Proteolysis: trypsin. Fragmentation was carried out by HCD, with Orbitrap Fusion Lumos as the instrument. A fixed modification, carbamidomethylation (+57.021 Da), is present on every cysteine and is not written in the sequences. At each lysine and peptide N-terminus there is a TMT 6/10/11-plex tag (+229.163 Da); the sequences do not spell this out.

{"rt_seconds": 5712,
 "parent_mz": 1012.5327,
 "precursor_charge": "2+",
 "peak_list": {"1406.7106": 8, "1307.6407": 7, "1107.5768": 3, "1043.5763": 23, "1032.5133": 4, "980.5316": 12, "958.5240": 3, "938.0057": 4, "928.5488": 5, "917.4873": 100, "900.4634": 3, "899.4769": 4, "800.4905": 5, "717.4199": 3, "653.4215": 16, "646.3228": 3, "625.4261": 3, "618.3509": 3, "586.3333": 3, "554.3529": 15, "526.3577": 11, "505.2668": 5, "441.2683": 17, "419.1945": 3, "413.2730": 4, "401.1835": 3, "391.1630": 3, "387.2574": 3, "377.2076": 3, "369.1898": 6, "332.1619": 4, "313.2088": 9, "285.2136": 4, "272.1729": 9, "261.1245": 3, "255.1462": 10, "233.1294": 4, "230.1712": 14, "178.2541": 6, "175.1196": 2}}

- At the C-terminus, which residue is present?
  Arginine, symbol R.

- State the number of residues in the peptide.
  15 amino acid residues.

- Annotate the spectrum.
  175.12 -> y1, 230.17 -> cleaved tag, 233.13 -> int(PY-28), 255.15 -> y2-17, 261.12 -> int(PY), 272.17 -> y2, 332.16 -> int(PYA), 369.19 -> y3-17, 377.21 -> b1, 391.16 -> int(FQD), 419.19 -> int(PYAS), 441.27 -> b2-64, 505.27 -> b2, 554.35 -> b3-64, 586.33 -> y5, 618.35 -> b3, 646.32 -> int(PYASLN), 653.42 -> b4-64, 717.42 -> b4, 800.49 -> b5-64, 899.48 -> y8-18, 900.46 -> y8-17, 917.49 -> y8, 928.55 -> b6-64, 980.53 -> precursor-64^2, 1032.51 -> y9, 1043.58 -> b7-64, 1107.58 -> b7, 1307.64 -> y11, 1406.71 -> y12

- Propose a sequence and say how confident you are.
  M(ox)QIVFQDPYASLNPR (confidence 99%)

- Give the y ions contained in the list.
  y1, y2, y5, y8, y9, y11 and y12.

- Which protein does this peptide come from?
  Oligopeptide/dipeptide ABC transporter, ATPase subunit (Dhaf_3017, B8FZX9), residues 93 to 107.

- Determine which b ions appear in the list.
  b1, b2, b3, b4 and b7.